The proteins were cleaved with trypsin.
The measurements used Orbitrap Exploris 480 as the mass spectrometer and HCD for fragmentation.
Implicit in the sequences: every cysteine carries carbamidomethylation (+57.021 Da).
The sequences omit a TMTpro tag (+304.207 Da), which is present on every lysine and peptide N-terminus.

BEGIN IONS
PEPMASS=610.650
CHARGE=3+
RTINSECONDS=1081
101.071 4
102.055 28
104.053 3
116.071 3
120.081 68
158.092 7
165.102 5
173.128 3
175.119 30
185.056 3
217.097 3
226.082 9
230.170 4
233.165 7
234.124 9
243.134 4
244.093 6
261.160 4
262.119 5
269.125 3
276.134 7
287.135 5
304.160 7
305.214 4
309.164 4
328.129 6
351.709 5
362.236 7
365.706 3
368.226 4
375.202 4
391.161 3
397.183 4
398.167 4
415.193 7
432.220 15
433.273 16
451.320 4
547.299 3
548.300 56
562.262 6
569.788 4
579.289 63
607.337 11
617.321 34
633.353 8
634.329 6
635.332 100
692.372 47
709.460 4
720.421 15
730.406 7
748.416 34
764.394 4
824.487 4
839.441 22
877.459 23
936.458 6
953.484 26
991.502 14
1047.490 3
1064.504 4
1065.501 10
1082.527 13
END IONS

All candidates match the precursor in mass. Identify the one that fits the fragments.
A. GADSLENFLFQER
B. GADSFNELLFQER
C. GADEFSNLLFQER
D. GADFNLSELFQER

Final answer: A, GADSLENFLFQER. Totals of matched b and y ions: 15 for A, 9 for B, 8 for C and 8 for D.

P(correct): 0.99
Annotated peaks:
- 101.071: immonium Q
- 102.055: immonium E
- 120.081: immonium F
- 158.092: y1-NH3
- 175.119: y1
- 226.082: int. EN-H2O
- 233.165: int. FL-CO
- 234.124: int. NF-CO
- 243.134: int. LE
- 244.093: int. EN
- 261.160: int. FL
- 262.119: int. NF
- 276.134: int. FQ
- 287.135: y2-NH3
- 304.160: y2
- 305.214: tag ion
- 362.236: b1
- 375.202: int. NFL
- 391.161: int. ENF
- 415.193: y3-NH3
- 432.220: y3
- 433.273: b2
- 548.300: b3
- 562.262: y4-NH3
- 579.289: y4
- 607.337: a4
- 617.321: b4-H2O
- 635.332: b4
- 692.372: y5
- 720.421: a5
- 730.406: b5-H2O
- 748.416: b5
- 839.441: y6
- 877.459: b6
- 936.458: y7-NH3
- 953.484: y7
- 991.502: b7
- 1065.501: y8-NH3
- 1082.527: y8